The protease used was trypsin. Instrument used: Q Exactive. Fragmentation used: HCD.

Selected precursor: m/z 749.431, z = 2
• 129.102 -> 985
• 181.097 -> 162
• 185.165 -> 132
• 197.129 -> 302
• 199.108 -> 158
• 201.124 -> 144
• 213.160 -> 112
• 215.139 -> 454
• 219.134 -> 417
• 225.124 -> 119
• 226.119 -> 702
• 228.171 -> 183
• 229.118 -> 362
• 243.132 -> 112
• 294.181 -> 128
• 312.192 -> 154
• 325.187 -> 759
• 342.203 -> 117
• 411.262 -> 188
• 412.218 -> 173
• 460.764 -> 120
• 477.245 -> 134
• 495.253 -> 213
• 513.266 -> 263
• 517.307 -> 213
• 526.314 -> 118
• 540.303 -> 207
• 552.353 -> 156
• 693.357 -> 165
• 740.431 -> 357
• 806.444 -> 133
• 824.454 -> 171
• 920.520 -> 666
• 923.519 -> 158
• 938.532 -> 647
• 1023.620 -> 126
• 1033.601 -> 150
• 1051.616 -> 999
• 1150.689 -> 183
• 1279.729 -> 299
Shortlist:
1. KVPQVSTPTLVEIS (99%)
Mods: none
Monoisotopic mass: 1496.8450 Da
Share of listed intensity explained: 83%
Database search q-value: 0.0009
Cleavage: one end was not made by the enzyme
Order not shown by the fragments: K1-V2, P3-V5, S6-T7, P8-T9, I13-S14
Assignments:
• 129.102 -> 985 (?)
• 181.097 -> 162 (internal TP-H2O)
• 185.165 -> 132 (internal LV-CO)
• 197.129 -> 302 (internal VP)
• 199.108 -> 158 (internal TP)
• 201.124 -> 144 (y2-H2O)
• 213.160 -> 112 (internal LV)
• 215.139 -> 454 (internal TL)
• 219.134 -> 417 (y2)
• 225.124 -> 119 (internal EI-H2O)
• 226.119 -> 702 (internal PQ)
• 228.171 -> 183 (b2)
• 229.118 -> 362 (internal VE)
• 243.132 -> 112 (internal EI)
• 294.181 -> 128 (internal PTL-H2O)
• 312.192 -> 154 (internal PTL)
• 325.187 -> 759 (internal VPQ)
• 342.203 -> 117 (internal LVE)
• 411.262 -> 188 (internal PTLV)
• 412.218 -> 173 (internal PQVS)
• 460.764 -> 120 (b9-H2O++)
• 477.245 -> 134 (?)
• 495.253 -> 213 (?)
• 513.266 -> 263 (internal PQVST)
• 517.307 -> 213 (b10-H2O++)
• 526.314 -> 118 (b10++)
• 540.303 -> 207 (internal PTLVE)
• 552.353 -> 156 (b5)
• 693.357 -> 165 (?)
• 740.431 -> 357 (b7)
• 806.444 -> 133 (?)
• 824.454 -> 171 (?)
• 920.520 -> 666 (b9-H2O)
• 923.519 -> 158 (?)
• 938.532 -> 647 (b9)
• 1023.620 -> 126 (a10)
• 1033.601 -> 150 (b10-H2O)
• 1051.616 -> 999 (b10)
• 1150.689 -> 183 (b11)
• 1279.729 -> 299 (b12)